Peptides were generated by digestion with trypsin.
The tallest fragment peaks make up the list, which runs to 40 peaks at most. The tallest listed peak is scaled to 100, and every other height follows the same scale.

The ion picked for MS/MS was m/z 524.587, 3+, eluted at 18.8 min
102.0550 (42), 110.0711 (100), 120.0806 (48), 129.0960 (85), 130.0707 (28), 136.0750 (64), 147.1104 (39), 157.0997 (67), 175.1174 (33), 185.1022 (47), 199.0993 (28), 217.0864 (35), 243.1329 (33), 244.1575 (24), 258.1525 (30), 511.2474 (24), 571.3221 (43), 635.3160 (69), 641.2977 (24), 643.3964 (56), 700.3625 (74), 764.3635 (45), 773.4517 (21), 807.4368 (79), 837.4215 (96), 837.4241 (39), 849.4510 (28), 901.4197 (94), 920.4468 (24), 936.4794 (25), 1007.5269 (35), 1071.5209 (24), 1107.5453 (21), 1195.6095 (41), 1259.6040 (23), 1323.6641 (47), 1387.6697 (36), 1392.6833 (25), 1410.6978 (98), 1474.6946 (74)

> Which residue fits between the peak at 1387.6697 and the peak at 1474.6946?
A gap of 87.0249 fits serine (S), residue mass 87.0320.

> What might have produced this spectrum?
#1 PSGASTGIHEALEM[+15.9949]R (confidence 0.99)

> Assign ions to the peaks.
imm. E: 102.06
imm. H: 110.07
a2: 157.10
y1: 175.12
y5-CH4SO: 571.32
y5: 635.32
y6-CH4SO: 700.36
y6: 764.36
y7-CH4SO: 837.42
y7: 901.42
y9-CH4SO: 1007.53
y9: 1071.52
y11-CH4SO: 1195.61
y11: 1259.60
y13-CH4SO: 1323.66
y13: 1387.67
y14-CH4SO: 1410.70
y14: 1474.69

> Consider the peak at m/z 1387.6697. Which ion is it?
It is y13 at m/z 1387.6697: the last 13 residues (GASTGIHEALEMR), charge 1+.

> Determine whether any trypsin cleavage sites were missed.
No site was missed.

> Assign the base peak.
The ion observed at m/z 110.0711 is imm. H. It represents the immonium ion of histidine.